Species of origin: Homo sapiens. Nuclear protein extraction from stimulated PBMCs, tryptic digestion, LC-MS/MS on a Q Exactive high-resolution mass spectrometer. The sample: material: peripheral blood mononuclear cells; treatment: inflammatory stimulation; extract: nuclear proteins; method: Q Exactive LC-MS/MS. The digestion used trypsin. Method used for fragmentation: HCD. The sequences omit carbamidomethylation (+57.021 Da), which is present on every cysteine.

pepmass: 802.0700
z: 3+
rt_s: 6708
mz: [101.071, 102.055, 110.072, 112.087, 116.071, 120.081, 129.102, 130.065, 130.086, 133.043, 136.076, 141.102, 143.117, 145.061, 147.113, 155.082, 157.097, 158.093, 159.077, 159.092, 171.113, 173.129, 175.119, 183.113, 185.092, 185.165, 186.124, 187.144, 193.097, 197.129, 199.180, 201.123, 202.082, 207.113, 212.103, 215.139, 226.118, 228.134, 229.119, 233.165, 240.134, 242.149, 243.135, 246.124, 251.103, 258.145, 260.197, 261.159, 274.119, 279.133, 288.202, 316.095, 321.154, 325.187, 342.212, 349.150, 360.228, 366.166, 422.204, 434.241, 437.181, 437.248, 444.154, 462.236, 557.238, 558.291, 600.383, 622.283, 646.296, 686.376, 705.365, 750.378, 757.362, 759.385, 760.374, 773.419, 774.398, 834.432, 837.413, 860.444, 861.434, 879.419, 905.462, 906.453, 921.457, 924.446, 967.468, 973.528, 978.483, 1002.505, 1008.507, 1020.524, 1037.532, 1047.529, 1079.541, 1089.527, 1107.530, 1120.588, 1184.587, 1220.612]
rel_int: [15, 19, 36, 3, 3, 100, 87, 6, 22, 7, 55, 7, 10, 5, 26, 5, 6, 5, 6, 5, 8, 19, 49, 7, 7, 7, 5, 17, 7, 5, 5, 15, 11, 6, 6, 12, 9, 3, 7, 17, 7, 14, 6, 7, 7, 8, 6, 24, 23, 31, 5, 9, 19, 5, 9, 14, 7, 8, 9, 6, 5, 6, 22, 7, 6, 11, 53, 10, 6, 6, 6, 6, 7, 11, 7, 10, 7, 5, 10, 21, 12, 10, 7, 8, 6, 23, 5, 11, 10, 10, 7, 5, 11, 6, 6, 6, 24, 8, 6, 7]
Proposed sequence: SGGFIKDSSVELFLSSKAEM(ox)QK [very high, 99%]
Elemental formula: C105H170N26O36S | Calculated mass: 2403.1992 Da | Precursor error: -4.6 ppm | Explained intensity: 42% | Organism: Homo sapiens | Observed mass: 2403.188 Da | Order taken from the database: S1-G2, K6-D7, A18-E19, M20-Q21
Marked peaks:
mz,ion
147.113,y1
422.204,y3
622.283,y5
750.378,y6
837.413,y7
924.446,y8
1037.532,y9
1184.587,y10
145.061,b2
202.082,b3
349.150,b4
462.236,b5
705.365,b7
879.419,b9
978.483,b10
1107.530,b11
1220.612,b12
129.102,y1-H2O
130.086,y1-NH3
258.145,y2-NH3
558.291,y5-CH4SO
773.419,y7-CH4SO
860.444,y8-CH4SO
973.528,y9-CH4SO
1089.527,b11-H2O
321.154,a4
434.241,a5
1079.541,a11
101.071,Q immonium
102.055,E immonium
120.081,F immonium